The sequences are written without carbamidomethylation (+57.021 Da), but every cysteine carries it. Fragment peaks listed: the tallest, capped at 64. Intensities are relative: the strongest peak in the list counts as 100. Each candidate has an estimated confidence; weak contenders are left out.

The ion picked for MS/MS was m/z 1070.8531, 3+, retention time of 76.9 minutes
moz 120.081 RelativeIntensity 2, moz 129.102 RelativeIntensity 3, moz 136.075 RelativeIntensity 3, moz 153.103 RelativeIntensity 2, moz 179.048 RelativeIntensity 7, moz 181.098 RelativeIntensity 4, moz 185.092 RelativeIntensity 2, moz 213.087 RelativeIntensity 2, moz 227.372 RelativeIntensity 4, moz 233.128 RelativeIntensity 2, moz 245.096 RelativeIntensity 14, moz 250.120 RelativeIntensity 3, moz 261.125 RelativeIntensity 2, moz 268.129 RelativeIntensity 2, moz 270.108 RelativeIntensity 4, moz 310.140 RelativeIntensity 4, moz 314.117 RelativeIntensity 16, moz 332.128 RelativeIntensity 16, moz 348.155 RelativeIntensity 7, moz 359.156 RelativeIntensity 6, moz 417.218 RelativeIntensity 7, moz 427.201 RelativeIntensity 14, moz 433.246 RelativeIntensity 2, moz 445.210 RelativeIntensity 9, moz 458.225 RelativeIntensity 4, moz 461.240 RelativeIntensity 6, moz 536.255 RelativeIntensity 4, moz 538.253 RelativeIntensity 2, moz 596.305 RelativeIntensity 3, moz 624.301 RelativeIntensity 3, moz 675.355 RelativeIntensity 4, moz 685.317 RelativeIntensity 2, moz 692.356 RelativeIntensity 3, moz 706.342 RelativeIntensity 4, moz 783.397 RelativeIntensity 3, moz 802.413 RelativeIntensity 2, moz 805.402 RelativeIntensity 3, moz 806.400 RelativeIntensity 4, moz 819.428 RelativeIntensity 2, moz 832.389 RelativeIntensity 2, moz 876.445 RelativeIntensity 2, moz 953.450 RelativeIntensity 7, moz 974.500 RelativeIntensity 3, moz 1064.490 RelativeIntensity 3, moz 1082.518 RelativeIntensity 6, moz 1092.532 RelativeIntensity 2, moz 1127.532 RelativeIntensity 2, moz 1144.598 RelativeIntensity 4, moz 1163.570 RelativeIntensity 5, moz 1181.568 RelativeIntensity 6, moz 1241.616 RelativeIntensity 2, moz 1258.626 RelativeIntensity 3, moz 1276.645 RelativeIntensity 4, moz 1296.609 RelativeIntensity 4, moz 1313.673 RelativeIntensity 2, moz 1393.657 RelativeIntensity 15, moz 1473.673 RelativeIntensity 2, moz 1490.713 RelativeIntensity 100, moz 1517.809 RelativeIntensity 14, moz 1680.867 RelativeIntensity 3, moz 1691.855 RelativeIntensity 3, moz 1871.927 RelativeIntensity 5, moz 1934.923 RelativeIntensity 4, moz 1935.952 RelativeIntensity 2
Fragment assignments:
- y(1) +C, 179.05
- y(4) +PFL, 536.26
- y(5) +R, 692.36
- y(6) +N, 806.40
- y(8) +EF, 1082.52
- y(9) +V, 1181.57
- y(10) +D, 1296.61
- y(11) +P, 1393.66
- y(12) +P, 1490.71
- y(13)++ +L, 802.41
- y(16) +PM(ox)S, 1934.92
- b(4), 359.16
- b(5) +V, 458.23
- b(11), 1092.53
- b(12) +A, 1163.57
- b(13) +I, 1276.65
- y(8)-H2O, 1064.49
- y(12)-NH3, 1473.67
- b(3)-H2O, 270.11
- b(8)-H2O, 685.32
- b(9)-H2O, 832.39
- b(13)-H2O, 1258.63
- int(PD-CO), 185.09
- int(PD), 213.09
- int(PM(ox)), 245.10
- int(PPD), 310.14
- int(PM(ox)S-H2O), 314.12
- int(PM(ox)S), 332.13
- int(IPM(ox)S), 445.21
- int(FLEA), 461.24
- int(PPDVE), 538.25
- immonium F, 120.08
Suggested sequence: GTEAVGSTFLEAIPM(ox)SLPPDVEFNRPFLC - high
Mods: oxidation on M15 | Formula: C144H220N34O45S2 | Calculated monoisotopic mass: 3209.5413 Da | Mass error: -1.2 ppm | Share of listed intensity explained: 68% | Bond coverage: 15 of 28 | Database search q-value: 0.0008 | Neutral mass: 3209.537 Da | Specificity: one end was not made by the enzyme | Order not fixed by the main ion series: G1-A4, G6-E11, P14-S16, E22-F23, P26-L28

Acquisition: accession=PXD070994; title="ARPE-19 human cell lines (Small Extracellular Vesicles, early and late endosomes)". The biological material was derived from Homo sapiens. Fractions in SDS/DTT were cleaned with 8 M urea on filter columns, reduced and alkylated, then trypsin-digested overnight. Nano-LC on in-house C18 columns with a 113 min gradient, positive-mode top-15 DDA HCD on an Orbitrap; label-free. Recorded for this sample: strain: ARPE-19; material: small extracellular vesicles. The digesting enzyme was trypsin. Data were collected on Q Exactive HF.